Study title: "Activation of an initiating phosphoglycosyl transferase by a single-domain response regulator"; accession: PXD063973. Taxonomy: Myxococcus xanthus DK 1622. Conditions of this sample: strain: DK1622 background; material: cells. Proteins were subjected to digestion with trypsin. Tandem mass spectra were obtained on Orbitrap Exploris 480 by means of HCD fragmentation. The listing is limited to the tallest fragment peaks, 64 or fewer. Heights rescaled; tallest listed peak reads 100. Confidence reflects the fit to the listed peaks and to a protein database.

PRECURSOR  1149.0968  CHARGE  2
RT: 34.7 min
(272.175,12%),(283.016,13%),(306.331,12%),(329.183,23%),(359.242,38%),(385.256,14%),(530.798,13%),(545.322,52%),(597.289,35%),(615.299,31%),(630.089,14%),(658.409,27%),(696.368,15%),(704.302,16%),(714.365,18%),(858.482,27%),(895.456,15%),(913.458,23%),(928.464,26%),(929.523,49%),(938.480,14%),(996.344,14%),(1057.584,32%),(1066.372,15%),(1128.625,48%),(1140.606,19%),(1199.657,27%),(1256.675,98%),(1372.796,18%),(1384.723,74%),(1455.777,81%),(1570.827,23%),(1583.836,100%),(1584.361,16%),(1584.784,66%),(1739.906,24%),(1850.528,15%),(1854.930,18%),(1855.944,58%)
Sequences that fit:
* ELVTDGVQAQGAAQAAELWALR	secure, 99%
Theoretical neutral mass: 2296.1812 Da; Precursor mass error: -0.9 ppm; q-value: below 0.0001; From protein: Oxidoreductase, FAD-binding (MXAN_6357, Q1CYP2); Species: Myxococcus xanthus
Identified fragments:
359.242 y3+ +ALR
545.322 y4+ +W
658.409 y5+ +L
858.482 y7+ +AE
929.523 y8+ +A
1057.584 y9+ +Q
1128.625 y10+ +A
1199.657 y11+ +A
1256.675 y12+ +G
1384.723 y13+ +Q
1455.777 y14+ +A
1583.836 y15+ +Q
1739.906 y17+ +GV
1854.930 y18+ +D
615.299 b6+
714.365 b7+ +V
913.458 b9+ +QA
597.289 b6-H2O+
696.368 b7-H2O+
895.456 b9-H2O+
1140.606 p-NH3++